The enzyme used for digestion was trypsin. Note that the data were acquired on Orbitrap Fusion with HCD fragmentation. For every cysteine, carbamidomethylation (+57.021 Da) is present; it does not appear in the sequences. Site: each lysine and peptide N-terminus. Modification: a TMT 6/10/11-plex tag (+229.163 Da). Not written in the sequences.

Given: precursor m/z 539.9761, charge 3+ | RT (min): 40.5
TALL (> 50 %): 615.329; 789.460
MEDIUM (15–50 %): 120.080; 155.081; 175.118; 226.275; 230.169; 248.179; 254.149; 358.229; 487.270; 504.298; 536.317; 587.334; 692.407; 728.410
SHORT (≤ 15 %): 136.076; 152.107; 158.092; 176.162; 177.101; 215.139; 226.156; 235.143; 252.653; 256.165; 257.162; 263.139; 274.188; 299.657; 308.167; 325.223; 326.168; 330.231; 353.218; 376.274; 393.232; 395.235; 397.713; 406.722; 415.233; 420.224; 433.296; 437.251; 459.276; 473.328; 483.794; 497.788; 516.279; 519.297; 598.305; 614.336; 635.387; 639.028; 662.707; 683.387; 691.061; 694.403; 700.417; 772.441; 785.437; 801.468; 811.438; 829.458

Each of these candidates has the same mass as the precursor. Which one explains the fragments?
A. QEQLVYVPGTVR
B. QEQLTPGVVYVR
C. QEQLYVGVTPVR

Candidate B: QEQLTPGVVYVR.

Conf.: very high
Explained peaks: {"136.076": "immonium Y", "155.081": "int(PG)", "158.092": "y(1)-NH3+", "175.118": "y(1)+", "215.139": "int(LT)", "230.169": "tag ion", "235.143": "int(VY-CO)", "254.149": "int(PGV)", "256.165": "int(GVV)", "257.162": "y(2)-NH3+", "263.139": "int(VY)", "274.188": "y(2)+", "330.231": "a(1)+", "353.218": "int(PGVV)", "358.229": "b(1)+", "395.235": "y(7)++", "420.224": "y(3)-NH3+", "437.251": "y(3)+", "459.276": "a(2)+", "487.270": "b(2)+", "516.279": "int(PGVVY)", "519.297": "y(4)-NH3+", "536.317": "y(4)+", "587.334": "a(3)+", "598.305": "b(3)-NH3+", "615.329": "b(3)+", "635.387": "y(5)+", "692.407": "y(6)+", "700.417": "a(4)+", "728.410": "b(4)+", "772.441": "y(7)-NH3+", "789.460": "y(7)+", "801.468": "a(5)+", "829.458": "b(5)+"}